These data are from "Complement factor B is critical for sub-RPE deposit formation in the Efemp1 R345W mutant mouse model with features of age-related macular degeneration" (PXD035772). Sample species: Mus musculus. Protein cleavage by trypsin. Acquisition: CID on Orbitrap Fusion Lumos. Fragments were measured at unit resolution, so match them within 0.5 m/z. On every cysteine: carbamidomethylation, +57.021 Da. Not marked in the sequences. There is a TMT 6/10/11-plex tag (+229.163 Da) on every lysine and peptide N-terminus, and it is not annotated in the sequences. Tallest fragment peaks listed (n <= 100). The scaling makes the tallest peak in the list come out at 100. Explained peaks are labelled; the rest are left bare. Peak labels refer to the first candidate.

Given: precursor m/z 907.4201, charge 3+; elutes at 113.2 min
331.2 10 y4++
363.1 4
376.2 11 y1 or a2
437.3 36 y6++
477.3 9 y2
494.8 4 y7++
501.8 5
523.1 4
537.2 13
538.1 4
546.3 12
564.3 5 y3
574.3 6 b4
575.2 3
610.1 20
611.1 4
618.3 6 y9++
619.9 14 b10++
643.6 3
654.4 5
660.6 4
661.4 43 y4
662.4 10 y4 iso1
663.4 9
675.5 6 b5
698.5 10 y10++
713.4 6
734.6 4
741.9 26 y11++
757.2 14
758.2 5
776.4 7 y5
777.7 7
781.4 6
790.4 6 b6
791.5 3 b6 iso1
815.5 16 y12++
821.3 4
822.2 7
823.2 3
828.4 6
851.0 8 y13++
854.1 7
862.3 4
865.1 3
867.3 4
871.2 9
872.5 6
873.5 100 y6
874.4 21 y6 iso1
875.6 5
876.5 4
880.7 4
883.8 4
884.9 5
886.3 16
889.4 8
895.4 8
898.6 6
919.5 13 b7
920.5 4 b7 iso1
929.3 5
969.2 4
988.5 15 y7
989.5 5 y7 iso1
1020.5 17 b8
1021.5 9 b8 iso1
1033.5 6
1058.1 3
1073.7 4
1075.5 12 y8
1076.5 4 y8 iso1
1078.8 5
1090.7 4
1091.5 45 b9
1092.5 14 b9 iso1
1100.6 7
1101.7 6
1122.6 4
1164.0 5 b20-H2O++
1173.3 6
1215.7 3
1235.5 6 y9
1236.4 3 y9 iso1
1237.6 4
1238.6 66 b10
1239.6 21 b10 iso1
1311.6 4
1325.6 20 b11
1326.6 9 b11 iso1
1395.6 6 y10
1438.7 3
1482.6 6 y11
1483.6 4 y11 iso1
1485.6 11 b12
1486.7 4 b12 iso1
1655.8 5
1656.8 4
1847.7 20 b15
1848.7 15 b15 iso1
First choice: SSGLTDETAFSCCSDPDPSTK, confident
Molecular formula: C106[13C]8H180N26[15N]2O44S2; Calculated mass: 2719.2359 Da; Matched intensity: 68%; Backbone bonds with an ion: 16 of 20; From protein: Lactoylglutathione lyase (Glo1, Q9CPU0); Residues: 8-28; Protein's organism: Mus musculus; Measured neutral mass: 2719.238 Da; Residues whose order the peaks leave open: S1-L4, T20-K21